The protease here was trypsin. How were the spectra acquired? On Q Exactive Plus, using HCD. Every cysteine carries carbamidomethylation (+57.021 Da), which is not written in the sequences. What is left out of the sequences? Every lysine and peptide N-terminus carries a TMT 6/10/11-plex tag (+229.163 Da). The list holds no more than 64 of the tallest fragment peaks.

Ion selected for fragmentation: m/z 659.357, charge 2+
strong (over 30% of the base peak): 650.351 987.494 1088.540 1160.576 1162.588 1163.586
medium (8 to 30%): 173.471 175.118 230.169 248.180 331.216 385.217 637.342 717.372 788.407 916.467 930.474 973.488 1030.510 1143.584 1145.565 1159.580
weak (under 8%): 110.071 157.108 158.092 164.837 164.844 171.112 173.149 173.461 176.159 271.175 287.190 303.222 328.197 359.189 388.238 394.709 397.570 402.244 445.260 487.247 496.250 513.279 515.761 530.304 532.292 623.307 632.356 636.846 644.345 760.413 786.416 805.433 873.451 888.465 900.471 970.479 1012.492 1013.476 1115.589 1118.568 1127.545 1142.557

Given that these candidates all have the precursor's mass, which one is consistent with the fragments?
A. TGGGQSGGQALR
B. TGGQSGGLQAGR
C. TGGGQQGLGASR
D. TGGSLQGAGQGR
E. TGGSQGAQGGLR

Candidate E. Match counts for b and y ions: 10 for A, 9 for B, 8 for C, 10 for D and 17 for E.

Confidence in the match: firm, 99%
Matched peaks: 175.118 is y1; 402.244 is y4; 530.304 is y5; 786.416 is y8; 873.451 is y9; 930.474 is y10; 987.494 is y11; 331.216 is b1; 388.238 is b2; 445.260 is b3; 532.292 is b4; 717.372 is b6; 788.407 is b7; 916.467 is b8; 973.488 is b9; 1030.510 is b10; 1143.584 is b11; 157.108 is y1-18; 158.092 is y1-17; 271.175 is y2-17; 328.197 is y3-17; 385.217 is y4-17; 513.279 is y5-17; 1012.492 is b10-18; 1013.476 is b10-17; 303.222 is a1; 760.413 is a7; 888.465 is a8; 650.351 is prec-18^2+; 230.169 is cleaved tag